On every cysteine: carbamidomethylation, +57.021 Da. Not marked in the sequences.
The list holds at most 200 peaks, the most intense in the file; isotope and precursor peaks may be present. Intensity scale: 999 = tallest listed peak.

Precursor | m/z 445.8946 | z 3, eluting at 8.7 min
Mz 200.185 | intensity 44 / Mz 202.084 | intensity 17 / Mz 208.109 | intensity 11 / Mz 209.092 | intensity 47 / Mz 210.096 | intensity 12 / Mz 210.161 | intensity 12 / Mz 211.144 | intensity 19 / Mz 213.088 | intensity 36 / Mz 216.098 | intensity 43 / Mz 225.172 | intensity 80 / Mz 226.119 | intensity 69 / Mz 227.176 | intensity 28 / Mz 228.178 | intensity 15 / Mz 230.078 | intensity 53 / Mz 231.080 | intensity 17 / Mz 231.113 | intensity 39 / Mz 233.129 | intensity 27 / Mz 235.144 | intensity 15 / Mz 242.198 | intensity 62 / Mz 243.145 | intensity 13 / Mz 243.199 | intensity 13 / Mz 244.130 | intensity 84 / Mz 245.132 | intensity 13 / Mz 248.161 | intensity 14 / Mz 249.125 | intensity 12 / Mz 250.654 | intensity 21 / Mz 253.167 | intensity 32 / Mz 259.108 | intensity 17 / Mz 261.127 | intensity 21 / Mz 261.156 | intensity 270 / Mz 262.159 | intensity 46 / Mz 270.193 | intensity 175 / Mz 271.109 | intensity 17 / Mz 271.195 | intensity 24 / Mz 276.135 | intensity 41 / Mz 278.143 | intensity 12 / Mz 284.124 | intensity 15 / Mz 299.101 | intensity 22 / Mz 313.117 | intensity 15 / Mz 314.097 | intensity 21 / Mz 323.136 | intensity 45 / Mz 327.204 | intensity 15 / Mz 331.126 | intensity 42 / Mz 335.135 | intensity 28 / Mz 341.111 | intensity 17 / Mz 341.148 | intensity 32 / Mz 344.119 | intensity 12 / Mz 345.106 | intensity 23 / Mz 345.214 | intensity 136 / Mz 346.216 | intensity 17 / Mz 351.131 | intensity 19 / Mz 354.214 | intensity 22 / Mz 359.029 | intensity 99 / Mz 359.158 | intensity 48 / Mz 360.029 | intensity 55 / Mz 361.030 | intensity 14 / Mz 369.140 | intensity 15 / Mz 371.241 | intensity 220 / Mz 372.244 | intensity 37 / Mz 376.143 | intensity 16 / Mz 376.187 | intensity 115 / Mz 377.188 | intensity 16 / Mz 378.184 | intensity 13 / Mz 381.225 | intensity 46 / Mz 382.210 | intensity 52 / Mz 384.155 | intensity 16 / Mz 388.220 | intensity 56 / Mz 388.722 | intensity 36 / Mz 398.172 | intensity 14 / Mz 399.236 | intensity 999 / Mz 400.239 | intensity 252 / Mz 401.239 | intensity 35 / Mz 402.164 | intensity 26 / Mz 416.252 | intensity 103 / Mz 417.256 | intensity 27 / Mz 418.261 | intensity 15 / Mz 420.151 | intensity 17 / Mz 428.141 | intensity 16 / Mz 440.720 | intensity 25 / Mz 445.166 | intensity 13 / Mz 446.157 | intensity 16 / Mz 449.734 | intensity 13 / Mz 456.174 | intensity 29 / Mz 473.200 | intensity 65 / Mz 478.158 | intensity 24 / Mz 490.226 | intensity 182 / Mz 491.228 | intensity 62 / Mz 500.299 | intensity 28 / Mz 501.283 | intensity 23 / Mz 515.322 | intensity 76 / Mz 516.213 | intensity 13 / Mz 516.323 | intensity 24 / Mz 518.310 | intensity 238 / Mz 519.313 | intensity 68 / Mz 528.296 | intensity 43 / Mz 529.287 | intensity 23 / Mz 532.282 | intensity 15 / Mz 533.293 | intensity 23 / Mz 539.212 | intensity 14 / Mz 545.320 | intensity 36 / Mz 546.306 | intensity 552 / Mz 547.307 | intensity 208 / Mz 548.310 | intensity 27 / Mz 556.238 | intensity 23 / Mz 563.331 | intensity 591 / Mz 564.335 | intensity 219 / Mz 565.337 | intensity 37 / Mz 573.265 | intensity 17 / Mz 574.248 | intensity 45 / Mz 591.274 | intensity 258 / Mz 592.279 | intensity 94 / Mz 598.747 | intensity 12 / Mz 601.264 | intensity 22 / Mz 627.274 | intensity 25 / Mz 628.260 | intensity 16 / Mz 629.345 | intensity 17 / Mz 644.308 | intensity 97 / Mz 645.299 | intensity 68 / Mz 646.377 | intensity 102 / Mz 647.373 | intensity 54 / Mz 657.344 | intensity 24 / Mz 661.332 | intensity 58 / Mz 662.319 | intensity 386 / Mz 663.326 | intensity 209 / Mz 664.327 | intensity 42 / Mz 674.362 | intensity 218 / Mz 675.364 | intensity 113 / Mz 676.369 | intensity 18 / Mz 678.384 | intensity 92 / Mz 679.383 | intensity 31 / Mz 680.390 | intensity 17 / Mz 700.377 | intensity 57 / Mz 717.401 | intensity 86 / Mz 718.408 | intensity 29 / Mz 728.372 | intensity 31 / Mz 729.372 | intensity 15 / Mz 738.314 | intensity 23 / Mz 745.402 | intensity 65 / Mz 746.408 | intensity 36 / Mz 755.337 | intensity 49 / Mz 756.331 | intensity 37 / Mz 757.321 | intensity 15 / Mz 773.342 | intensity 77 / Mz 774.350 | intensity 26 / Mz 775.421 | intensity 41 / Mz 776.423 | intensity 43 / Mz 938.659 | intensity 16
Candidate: RLEFQATNDNK
Assignment confidence: confident, 99%
Mods: none; Mass error: +3.1 ppm; Share of listed intensity explained: 57%; Bonds covered: 8 of 10; Neutral mass: 1334.662 Da; Residues whose order the peaks leave open: R1-L2, N10-K11
Annotation: 399.236 (b3); 546.306 (b4); 261.156 (y2); 591.274 (y5); 400.239 (b3 isotope); 518.310 (a4); 371.241 (a3); 674.362 (b5); 547.307 (b4 isotope); 490.226 (y4); 270.193 (b2); 376.187 (y3); 675.364 (b5 isotope); 644.308 (y6-H2O); 592.279 (y5 isotope); 717.401 (a6); 244.130 (y2-NH3); 773.342 (y7-NH3); 519.313 (a4 isotope); 473.200 (y4-NH3); 745.402 (b6); 491.228 (y4 isotope); 242.198 (a2); 230.078 (int ND); 382.210 (b3-NH3); 359.158 (y3-NH3); 262.159 (y2 isotope); 381.225 (b3-H2O); 574.248 (y5-NH3); 528.296 (b4-H2O); 216.098 (int TN); 331.126 (int TND); 276.135 (int FQ); 372.244 (a3 isotope); 746.408 (b6 isotope); 401.239 (b3 2nd isotope); 253.167 (b2-NH3); 728.372 (b6-NH3); 718.408 (a6 isotope); 548.310 (b4 2nd isotope); 402.164 (int ATND); 774.350 (y7-NH3 isotope); 271.195 (b2 isotope); 676.369 (b5 2nd isotope); 573.265 (y5-H2O); 231.080 (int ND isotope); 202.084 (int ND-CO); 377.188 (y3 isotope); 313.117 (int TND-H2O); 729.372 (b6-NH3 isotope); 245.132 (y2-NH3 isotope); 445.166 (int TNDN); 243.199 (a2 isotope); 243.145 (y2-H2O); 344.119 (int NDN)

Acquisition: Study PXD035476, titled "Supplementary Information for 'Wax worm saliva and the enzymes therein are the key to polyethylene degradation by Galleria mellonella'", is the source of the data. Sample source (organism): Galleria mellonella. Saliva diluted in Tris-Cl/NaCl/DTT/glycerol buffer; tryptic peptides separated on Easy-nLC 1000 with PepMap C18 (15 cm), 60 min gradient; Q Exactive HF, data-dependent top-15 HCD, positive mode; Sequest/Proteome Discoverer search. Sample conditions: material: saliva; time: larva; medium: beeswax. Proteolysis: trypsin. The data come from Q Exactive HF.